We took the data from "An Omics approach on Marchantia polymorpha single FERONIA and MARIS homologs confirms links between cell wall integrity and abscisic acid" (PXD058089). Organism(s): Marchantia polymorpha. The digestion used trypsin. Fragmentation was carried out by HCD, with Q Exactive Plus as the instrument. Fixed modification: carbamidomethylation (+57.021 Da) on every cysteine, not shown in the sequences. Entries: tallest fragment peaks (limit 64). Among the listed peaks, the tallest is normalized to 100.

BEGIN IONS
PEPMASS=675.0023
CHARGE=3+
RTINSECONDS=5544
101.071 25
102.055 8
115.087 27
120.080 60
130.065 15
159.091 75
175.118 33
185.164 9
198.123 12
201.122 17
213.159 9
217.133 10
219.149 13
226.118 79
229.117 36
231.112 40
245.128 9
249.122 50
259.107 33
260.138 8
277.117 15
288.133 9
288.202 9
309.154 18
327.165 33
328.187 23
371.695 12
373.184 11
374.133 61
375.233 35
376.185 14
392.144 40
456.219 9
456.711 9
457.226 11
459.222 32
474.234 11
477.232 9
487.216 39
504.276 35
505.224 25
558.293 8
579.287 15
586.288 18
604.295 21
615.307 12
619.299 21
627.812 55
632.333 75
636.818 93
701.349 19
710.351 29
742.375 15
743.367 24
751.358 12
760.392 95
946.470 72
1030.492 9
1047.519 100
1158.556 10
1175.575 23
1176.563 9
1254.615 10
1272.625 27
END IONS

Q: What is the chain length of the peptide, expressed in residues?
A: Number of residues: 16.

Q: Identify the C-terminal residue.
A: Arginine, R.

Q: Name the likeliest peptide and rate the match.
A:
1. EFDLVFPQTWQQESLR, near certain

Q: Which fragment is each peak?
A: imm Q = 101.071 | a1 = 102.055 | imm F = 120.080 | imm W = 159.091 | y1 = 175.118 | int. LV-CO = 185.164 | int. PQ-CO = 198.123 | int. SL = 201.122 | int. LV = 213.159 | int. FP-CO = 217.133 | int. PQ = 226.118 | int. DL = 229.117 | int. FP = 245.128 | a2 = 249.122 | b2-H2O = 259.107 | int. TW-CO = 260.138 | b2 = 277.117 | int. TW = 288.133 | y2 = 288.202 | int. PQT-H2O = 309.154 | int. PQT = 327.165 | int. DLV = 328.187 | y6-H2O++ = 371.695 | int. FPQ = 373.184 | b3-H2O = 374.133 | y3 = 375.233 | int. FDL = 376.185 | b3 = 392.144 | int. FPQT = 474.234 | a4 = 477.232 | b4-H2O = 487.216 | y4 = 504.276 | b4 = 505.224 | y9-H2O++ = 579.287 | b5-H2O = 586.288 | b5 = 604.295 | y5-NH3 = 615.307 | y10-H2O++ = 627.812 | y5 = 632.333 | y10++ = 636.818 | y11-H2O++ = 701.349 | y11++ = 710.351 | y6-H2O = 742.375 | y6-NH3 = 743.367 | b6 = 751.358 | y6 = 760.392 | y7 = 946.470 | y8-NH3 = 1030.492 | y8 = 1047.519 | y9-NH3 = 1158.556 | y9 = 1175.575 | y10-H2O = 1254.615 | y10 = 1272.625